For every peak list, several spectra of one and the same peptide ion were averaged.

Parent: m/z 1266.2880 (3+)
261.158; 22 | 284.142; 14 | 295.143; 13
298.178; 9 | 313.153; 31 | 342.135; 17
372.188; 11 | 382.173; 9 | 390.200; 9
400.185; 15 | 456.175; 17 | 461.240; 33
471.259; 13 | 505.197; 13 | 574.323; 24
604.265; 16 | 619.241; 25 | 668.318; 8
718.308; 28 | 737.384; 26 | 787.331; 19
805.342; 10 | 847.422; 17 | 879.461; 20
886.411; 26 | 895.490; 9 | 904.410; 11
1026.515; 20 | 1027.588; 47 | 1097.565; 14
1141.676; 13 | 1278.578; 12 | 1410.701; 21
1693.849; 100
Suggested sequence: NPDEYVSVSAFSPIVSPSQVPWGQQAFAAYLAENK [fairly high]
Mods: none | Theoretical neutral mass: 3795.8421 Da | Order not shown by the fragments: N1-E4, S9-V20, P21-W22, G23-Q25, A26-F27, N34-K35
What each peak is: 261.158: y2, 390.200: y3, 461.240: y4, 574.323: y5, 737.384: y6, 879.461: y8, 1097.565: y10, 1410.701: y13, 1693.849: y15, 847.422: y15^2+, 456.175: b4, 619.241: b5, 718.308: b6, 805.342: b7, 904.410: b8, 372.188: y3-H2O, 787.331: b7-H2O, 886.411: b8-H2O, 1278.578: b12-H2O, 284.142: int(PW), 295.143: int(PSQ-H2O), 298.178: int(SPI), 313.153: int(PSQ), 342.135: int(PDE), 400.185: int(SPSQ), 505.197: int(PDEY), 604.265: int(PDEYV), 668.318: int(PWGQQA)

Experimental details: This one is from Escherichia coli. Ions fragmented via HCD.